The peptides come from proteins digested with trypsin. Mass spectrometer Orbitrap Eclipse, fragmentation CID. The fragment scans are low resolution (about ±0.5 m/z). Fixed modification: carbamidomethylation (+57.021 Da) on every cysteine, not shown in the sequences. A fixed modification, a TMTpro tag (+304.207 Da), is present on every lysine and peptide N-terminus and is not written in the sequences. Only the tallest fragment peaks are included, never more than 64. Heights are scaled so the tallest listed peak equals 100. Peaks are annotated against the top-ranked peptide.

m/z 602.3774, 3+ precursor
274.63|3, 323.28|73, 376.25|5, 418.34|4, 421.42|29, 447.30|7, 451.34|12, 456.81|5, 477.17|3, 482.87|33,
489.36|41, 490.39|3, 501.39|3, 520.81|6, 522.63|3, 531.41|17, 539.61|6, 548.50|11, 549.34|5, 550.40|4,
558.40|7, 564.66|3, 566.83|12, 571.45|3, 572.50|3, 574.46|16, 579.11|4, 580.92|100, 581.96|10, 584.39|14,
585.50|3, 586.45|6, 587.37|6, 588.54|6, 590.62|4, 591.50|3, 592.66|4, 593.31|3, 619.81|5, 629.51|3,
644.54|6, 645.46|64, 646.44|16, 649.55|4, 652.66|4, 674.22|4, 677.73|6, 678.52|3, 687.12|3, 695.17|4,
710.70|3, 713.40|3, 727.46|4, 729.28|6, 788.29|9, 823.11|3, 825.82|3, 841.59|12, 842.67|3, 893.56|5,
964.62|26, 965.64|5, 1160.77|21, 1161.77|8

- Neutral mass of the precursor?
  1804.110 Da; that is (m/z − 1.00728) times 3.

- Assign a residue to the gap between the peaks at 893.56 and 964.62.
  Taking the difference yields 71.06, in agreement with alanine (A), residue mass 71.04.

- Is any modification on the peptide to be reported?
  Negative.

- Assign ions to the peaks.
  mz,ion
451.34,y1 +K
548.50,y2 +P
645.46,y3 +P
323.28,y3++
841.59,y5 +PV
421.42,y5++
456.81,y6++ +A
520.81,y7++ +Q
418.34,b1 +L
893.56,b5
447.30,b5++
964.62,b6 +A
482.87,b6++
1160.77,b8 +PV
580.92,b8++
629.51,b9++ +P
727.46,y4-NH3
531.41,b7++ or y2-NH3
549.34,y2 isotope
646.44,y3 isotope
842.67,y5 isotope
965.64,b6 isotope
1161.77,b8 isotope

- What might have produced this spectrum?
  LFSLQAPVPPK
Confidence: confident

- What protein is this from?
  Cytosolic endo-beta-N-acetylglucosaminidase (ENGASE, Q8NFI3), residues 482 to 492.